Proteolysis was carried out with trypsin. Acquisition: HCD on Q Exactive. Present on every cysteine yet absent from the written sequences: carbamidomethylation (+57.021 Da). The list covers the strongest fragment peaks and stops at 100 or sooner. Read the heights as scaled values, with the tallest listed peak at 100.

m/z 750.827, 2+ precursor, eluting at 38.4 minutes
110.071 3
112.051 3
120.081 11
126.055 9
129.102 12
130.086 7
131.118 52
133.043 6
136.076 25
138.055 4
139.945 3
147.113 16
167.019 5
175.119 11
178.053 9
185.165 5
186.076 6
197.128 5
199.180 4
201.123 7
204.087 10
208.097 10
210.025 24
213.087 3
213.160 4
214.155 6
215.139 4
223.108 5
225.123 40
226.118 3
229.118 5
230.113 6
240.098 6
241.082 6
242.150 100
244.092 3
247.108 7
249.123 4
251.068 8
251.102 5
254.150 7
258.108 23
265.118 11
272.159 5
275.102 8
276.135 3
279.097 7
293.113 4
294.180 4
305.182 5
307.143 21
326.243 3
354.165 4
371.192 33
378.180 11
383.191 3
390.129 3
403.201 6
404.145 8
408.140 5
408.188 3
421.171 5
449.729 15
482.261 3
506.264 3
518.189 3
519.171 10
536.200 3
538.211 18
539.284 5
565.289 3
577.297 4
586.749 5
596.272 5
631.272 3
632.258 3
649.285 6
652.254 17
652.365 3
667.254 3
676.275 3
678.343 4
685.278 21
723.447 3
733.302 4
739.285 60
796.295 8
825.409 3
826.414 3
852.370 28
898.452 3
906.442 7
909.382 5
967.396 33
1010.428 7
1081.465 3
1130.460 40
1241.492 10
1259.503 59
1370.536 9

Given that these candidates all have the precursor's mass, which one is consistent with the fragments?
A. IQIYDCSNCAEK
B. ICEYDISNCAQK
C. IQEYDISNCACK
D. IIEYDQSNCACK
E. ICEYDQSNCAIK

Option C. Matched b and y ion counts: 3 for A, 2 for B, 13 for C, 6 for D and 1 for E.

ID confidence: 99%
Fragment matches:
m/z 129.102: y(1)-H2O
m/z 130.086: y(1)-NH3
m/z 133.043: Imm-C(cam)
m/z 136.076: Imm-Y
m/z 147.113: y(1)
m/z 201.123: internal IS
m/z 214.155: a(2)
m/z 225.123: b(2)-NH3
m/z 229.118: internal DI
m/z 230.113: internal QE-CO
m/z 240.098: internal QE-H2O
m/z 242.150: b(2)
m/z 251.102: internal YD-CO
m/z 258.108: internal QE
m/z 279.097: internal YD
m/z 307.143: y(2)
m/z 354.165: b(3)-NH3
m/z 371.192: b(3)
m/z 378.180: y(3)
m/z 390.129: internal EYD-H2O
m/z 408.140: internal EYD
m/z 421.171: internal QEY
m/z 536.200: internal QEYD
m/z 538.211: y(4)
m/z 631.272: b(5)-H2O
m/z 632.258: b(5)-NH3
m/z 649.285: b(5)
m/z 652.254: y(5)
m/z 685.278: y(11)-H2O^2+
m/z 739.285: y(6)
m/z 852.370: y(7)
m/z 967.396: y(8)
m/z 1130.460: y(9)
m/z 1241.492: y(10)-H2O
m/z 1259.503: y(10)
m/z 1370.536: y(11)-NH3
Likely interfering peptide: EYEATLEECCAK, 2+, precursor 751.81. Ions: b(2) 293.113, y(5) 667.254, y(6) 796.295, y(7) 909.382, y(8) 1010.428, y(9) 1081.465